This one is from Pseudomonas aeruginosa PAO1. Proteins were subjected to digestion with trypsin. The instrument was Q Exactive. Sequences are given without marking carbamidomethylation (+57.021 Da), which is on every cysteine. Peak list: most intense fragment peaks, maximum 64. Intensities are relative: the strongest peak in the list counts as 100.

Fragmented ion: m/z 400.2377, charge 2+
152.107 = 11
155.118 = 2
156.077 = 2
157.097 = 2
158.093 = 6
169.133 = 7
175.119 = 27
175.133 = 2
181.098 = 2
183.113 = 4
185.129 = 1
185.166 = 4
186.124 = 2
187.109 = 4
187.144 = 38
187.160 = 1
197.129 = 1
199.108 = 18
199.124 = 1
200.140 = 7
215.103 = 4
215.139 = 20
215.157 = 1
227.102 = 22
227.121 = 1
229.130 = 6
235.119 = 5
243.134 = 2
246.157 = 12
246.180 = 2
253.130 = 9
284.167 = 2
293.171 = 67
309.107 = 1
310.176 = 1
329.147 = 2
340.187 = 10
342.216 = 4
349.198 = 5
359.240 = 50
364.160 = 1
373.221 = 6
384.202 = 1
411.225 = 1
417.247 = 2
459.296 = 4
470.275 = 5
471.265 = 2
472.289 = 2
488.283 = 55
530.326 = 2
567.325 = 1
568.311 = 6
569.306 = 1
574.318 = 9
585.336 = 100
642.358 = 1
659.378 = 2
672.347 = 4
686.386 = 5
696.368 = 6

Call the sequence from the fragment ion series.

The 2+ precursor ion, m/z 400.2377, has neutral mass 798.461 Da.

Starting from water plus a proton (19.018), the y series reads from the C-terminus:
y1 175.119: +156.101 = R
y2 246.157: +71.038 = A
y3 359.240: +113.083 = L/I
y4 488.283: +129.043 = E
y5 585.336: +97.053 = P
y6 686.386: +101.050 = T
The last y ion falls 113.08 short of MH+, which corresponds to L/I

The peptide assignment is LTPELAR, for which the calculated mass is 798.460 Da. The masses do not tell L from I, so that choice is not read from the ladders.

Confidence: 0.99
Fragment annotation: 158.093: y1-NH3, 175.119: y1, 181.098: TP-H2O internal, 185.129: LA internal, 187.144: a2, 197.129: b2-H2O, 199.108: TP internal, 215.139: b2, 227.102: PE internal, 229.130: y2-NH3, 243.134: EL internal, 246.157: y2, 284.167: y5-H2O²⁺, 293.171: y5²⁺, 340.187: PEL internal, 342.216: y3-NH3, 359.240: y3, 411.225: PELA internal, 470.275: y4-H2O, 488.283: y4, 567.325: y5-H2O, 568.311: y5-NH3, 585.336: y5, 686.386: y6